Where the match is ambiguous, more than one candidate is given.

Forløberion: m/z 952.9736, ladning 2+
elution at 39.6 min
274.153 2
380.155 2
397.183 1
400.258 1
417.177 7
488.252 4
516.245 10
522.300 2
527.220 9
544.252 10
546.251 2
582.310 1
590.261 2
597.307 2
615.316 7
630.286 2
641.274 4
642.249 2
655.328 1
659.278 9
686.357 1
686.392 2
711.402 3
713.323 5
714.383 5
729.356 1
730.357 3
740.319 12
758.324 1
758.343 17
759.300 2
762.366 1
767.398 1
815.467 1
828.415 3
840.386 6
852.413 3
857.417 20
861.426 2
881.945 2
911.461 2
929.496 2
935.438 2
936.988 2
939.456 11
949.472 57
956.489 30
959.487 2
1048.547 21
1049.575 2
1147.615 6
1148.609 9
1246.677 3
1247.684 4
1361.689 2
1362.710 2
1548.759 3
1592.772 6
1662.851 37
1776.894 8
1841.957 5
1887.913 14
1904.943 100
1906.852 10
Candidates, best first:
* AGNPGFDVVVPSNEFVTR - secure
Molecular formula: C85H129N23O27 | Theoretical neutral mass: 1903.9428 Da | Error: -5.3 ppm | Intensity explained: 76% | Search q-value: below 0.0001 | From protein: Putrescine-binding periplasmic protein (CCNA_03239, A0A0H3CBV6) | Residues the ladder does not order: A1-G2, P4-G5, S12-E14, F15-R18
Annotation:
522.300  y4
852.413  y7 +SNE
949.472  y8 +P
1048.547  y9 +V
1147.615  y10 +V
1246.677  y11 +V
1361.689  y12 +D
1662.851  y15 +PGF
1776.894  y16 +N
397.183  b5
544.252  b6 +F
659.278  b7 +D
758.343  b8 +V
857.417  b9 +V
956.489  b10 +V
1548.759  y14-NH3
380.155  b5-NH3
527.220  b6-NH3
641.274  b7-H2O
642.249  b7-NH3
840.386  b9-NH3
939.456  b10-NH3
1904.943  p
417.177  internal PGFD
516.245  internal PGFDV
615.316  internal PGFDVV
1247.684  y11+i

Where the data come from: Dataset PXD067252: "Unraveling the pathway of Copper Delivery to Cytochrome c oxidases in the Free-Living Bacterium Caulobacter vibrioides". Organism(s): Caulobacter vibrioides NA1000. Protein cleavage by trypsin. The instrument in this experiment was timsTOF Pro.